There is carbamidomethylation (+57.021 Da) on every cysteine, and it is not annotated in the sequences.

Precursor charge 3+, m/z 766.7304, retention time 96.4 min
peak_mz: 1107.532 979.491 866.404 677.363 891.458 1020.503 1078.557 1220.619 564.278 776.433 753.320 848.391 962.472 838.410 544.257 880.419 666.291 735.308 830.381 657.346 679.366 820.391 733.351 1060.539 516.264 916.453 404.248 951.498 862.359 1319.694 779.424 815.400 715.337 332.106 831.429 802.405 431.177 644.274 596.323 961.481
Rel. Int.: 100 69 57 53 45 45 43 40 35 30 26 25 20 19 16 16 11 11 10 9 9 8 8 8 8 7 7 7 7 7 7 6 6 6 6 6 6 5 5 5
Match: VFAM[Oxidation]SNSLIVISEDVLCSAVK
Match probability: 99%
Close rivals: none close
Precursor error: +2.0 ppm
Bond coverage: 12 of 20
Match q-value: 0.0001
Protein: Complement C3 (LOC115208541, A0A674BNZ7)
Stretches of unproven order: V1-N6, S18-K21
Matched peaks: internal-SED (332.106), y4 (404.248), internal-SEDV (431.177), y5 (564.278), b6 (666.291), y6 (677.363), b7-H2O (735.308), b7 (753.320), y7 (776.433), b8-CH4SO (802.405), a8 (838.410), b8-H2O (848.391), b8 (866.404), y8 (891.458), a9 (951.498), b9-H2O (961.481), b9-NH3 (962.472), b9 (979.491), y9 (1020.503), b10-H2O (1060.539), b10 (1078.557), y10 (1107.532), y11 (1220.619), y12 (1319.694)

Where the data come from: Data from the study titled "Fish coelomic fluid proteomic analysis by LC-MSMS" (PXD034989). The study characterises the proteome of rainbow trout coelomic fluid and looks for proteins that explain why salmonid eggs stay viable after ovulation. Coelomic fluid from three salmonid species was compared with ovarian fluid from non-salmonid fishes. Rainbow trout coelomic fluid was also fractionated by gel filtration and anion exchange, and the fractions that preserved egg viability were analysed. The digest was prepared with trypsin. The instrument was timsTOF Pro.